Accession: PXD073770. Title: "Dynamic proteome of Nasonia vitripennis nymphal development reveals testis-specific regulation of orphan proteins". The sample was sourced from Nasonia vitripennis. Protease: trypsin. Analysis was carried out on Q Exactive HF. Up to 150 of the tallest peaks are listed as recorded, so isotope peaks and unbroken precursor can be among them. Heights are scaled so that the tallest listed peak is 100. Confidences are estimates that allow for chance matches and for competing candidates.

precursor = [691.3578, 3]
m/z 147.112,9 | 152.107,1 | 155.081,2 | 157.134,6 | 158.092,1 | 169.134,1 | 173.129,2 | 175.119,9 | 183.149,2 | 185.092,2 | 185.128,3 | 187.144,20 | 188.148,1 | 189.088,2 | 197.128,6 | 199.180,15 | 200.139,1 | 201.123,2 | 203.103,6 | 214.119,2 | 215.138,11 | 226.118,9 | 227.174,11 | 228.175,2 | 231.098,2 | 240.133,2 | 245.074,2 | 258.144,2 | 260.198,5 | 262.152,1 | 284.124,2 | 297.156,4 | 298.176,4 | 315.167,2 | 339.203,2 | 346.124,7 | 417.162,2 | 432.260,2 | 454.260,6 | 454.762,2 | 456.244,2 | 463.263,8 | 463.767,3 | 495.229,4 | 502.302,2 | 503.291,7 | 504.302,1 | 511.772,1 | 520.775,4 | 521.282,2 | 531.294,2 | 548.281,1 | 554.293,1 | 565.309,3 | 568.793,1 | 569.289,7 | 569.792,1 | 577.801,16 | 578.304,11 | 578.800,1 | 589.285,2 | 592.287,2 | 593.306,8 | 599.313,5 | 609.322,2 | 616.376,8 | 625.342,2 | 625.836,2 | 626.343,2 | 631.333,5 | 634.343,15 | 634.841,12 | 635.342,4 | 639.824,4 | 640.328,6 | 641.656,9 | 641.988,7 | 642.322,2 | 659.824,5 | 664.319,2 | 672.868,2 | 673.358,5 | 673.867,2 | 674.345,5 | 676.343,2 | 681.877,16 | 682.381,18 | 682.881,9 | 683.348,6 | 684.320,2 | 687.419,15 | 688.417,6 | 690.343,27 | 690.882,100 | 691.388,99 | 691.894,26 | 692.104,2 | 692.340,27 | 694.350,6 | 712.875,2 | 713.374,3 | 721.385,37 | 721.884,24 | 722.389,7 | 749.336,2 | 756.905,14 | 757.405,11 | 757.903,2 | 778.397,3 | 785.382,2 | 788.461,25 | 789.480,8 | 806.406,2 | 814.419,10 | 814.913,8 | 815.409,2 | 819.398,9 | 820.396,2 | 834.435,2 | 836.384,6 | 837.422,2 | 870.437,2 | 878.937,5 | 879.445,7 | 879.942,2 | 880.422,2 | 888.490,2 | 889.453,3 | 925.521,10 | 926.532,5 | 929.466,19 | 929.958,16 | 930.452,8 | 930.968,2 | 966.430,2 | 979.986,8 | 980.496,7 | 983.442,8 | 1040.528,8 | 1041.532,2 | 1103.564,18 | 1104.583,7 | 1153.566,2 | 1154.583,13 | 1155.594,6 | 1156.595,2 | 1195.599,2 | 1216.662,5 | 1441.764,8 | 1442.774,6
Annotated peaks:
147.112	y1
187.144	a2
188.148	a2 13C
197.128	b2-H2O
215.138	b2
260.198	y2
284.124	internal DAP
297.156	internal APQ
298.176	b3-H2O
339.203	internal PQI
346.124	internal TED
417.162	internal TEDA
502.302	y4
554.293	internal PQISQ
631.333	y5
672.868	y11++
712.875	y12-NH3++
713.374	y12-NH3++ 13C
721.385	y12++
721.884	y12++ 13C
722.389	y12++ 13C2
756.905	y13++
757.405	y13++ 13C
757.903	y13++ 13C2
814.419	y14++
814.913	y14++ 13C
815.409	y14++ 13C2
870.437	y15-NH3++
878.937	y15++
879.445	y15++ 13C
879.942	y15++ 13C2
888.490	y7
929.466	y16++
979.986	y17++
980.496	y17++ 13C
1103.564	y9
1216.662	y10
1441.764	y12
1442.774	y12 13C
Hits:
* ITTEDAPQISQEKENQLK (prob. 99%)
Modifications: none; Molecular formula: C87H146N24O34; Calculated mass: 2071.0433 Da; Precursor error: +4.0 ppm; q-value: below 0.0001; Precursor neutral mass: 2071.052 Da; Stretches of unproven order: S10-Q11, E12-K13, N15-Q16
Another precursor seems to contribute: ILNDHTALATGVR (2+, m/z 690.88): y1 175.119, b2 227.174, y4 432.260, b4 456.244, y5 503.291, b5 593.306, y6 616.376, y7 687.419, b6 694.350, y8 788.461, y9 925.521